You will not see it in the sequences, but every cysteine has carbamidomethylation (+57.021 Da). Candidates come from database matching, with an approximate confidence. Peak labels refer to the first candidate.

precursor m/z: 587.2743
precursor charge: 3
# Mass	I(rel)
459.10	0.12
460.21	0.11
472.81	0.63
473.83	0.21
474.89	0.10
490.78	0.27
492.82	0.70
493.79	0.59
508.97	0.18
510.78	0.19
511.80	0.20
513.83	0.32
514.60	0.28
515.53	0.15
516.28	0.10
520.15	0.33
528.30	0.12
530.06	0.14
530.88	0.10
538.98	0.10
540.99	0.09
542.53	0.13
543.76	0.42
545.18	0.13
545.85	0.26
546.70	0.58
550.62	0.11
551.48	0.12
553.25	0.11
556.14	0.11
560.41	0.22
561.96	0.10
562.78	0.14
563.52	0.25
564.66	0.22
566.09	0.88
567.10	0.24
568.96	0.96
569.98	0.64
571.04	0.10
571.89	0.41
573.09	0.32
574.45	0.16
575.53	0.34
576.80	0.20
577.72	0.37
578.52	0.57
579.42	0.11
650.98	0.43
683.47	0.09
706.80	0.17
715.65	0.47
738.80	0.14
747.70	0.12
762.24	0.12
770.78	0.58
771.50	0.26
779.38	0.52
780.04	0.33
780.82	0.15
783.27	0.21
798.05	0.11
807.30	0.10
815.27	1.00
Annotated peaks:
650.98 → y11^2
715.65 → y12^2
779.38 → y13^2
520.15 → y13^3
815.27 → y14^2
542.53 → b9^2
Candidate: MAQENPKM[Oxidation]HNSEISK 98%
Modifications: oxidation on M8
Monoisotopic mass: 1758.8029 Da
Mass error: -1.0 ppm
Bonds covered: 5 of 14
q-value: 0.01
Measured neutral mass: 1758.801 Da
Order taken from the database: N5-H9, N10-K15

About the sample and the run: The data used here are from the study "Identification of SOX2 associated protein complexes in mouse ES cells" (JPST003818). The sample under study is from Mus musculus. Sample details: strain: E14 embryonic stem cells; material: whole-cell extract; genotype: stable expression of Flag-HA-tagged SOX2; treatment: pull-down bait: Flag-HA-SOX2; extract: tandem affinity purification (anti-Flag M2, anti-HA), SDS-PAGE gel band. Enzyme used for proteolysis: trypsin. Acquisition was done on LTQ Orbitrap Velos Pro. MS2 resolution: low (0.5 m/z tolerance).